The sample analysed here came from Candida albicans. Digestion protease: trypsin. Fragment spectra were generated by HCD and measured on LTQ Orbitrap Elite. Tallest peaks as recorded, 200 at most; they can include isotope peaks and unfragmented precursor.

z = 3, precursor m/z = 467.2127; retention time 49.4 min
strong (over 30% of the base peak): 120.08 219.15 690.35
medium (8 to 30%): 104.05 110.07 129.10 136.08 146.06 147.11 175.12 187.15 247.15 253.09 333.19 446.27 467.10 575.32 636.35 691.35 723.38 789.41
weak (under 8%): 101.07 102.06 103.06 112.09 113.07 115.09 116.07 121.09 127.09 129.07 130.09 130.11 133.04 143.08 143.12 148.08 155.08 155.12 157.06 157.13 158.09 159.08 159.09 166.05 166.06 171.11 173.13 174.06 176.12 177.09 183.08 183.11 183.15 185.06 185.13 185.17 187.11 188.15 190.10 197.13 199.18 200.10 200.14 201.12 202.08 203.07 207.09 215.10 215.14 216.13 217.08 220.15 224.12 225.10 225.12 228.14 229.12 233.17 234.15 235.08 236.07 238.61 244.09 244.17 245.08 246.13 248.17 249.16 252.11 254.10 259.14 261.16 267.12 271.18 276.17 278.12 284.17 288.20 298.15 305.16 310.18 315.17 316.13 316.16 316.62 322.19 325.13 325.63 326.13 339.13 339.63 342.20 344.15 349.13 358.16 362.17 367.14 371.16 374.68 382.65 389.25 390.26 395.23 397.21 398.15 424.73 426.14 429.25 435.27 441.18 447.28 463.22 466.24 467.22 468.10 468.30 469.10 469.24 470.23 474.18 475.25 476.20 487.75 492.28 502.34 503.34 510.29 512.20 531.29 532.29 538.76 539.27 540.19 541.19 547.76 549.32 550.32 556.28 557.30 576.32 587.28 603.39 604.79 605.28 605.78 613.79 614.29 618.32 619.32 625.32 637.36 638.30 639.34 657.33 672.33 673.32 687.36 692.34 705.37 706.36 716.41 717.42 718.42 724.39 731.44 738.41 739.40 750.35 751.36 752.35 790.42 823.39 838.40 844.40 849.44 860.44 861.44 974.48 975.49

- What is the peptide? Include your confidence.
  {"(ac)-MDHNHSSNLFR": "almost certain, 99%"}

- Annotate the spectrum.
  M immonium 104.05, H immonium 110.07, R-17 immonium 112.09, F immonium 120.08, F immonium 13C 121.09, a1 146.06, y1-17 158.09, b1 174.06, y1 175.12, y1 13C 176.12, y2-17 305.16, internal-SNL 315.17, y2 322.19, b5(2+) 339.13, b5(2+) 13C 339.63, internal-DHN 367.14, b6(2+) 382.65, a3 398.15, b3 426.14, y3 435.27, b8-18(2+) 474.18, internal-HNHS 476.20, y8(2+) 487.75, a4 512.20, y4-17 532.29, b4 540.19, b4 13C 541.19, y9-17(2+) 547.76, y4 549.32, y4 13C 550.32, y9(2+) 556.28, y10-18(2+) 604.79, y10-17(2+) 605.28, y10-17(2+) 13C 605.78, y10(2+) 613.79, y10(2+) 13C 614.29, y5-17 619.32, y5 636.35, y5 13C 637.36, y6-18 705.37, y6 723.38, y6 13C 724.39, y7 860.44, y7 13C 861.44, y8 974.48, y8 13C 975.49

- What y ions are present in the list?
  y1, y2, y3, y4, y5, y6, y7, y8, y9 and y10.

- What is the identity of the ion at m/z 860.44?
  The signal at m/z 860.44 is annotated y7: the last 7 residues (HSSNLFR), charge 1+.

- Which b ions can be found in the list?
  b1, b3, b4, b5 and b6.

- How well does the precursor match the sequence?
  Referenced to the computed m/z of 467.2106, the error is +4.6 ppm.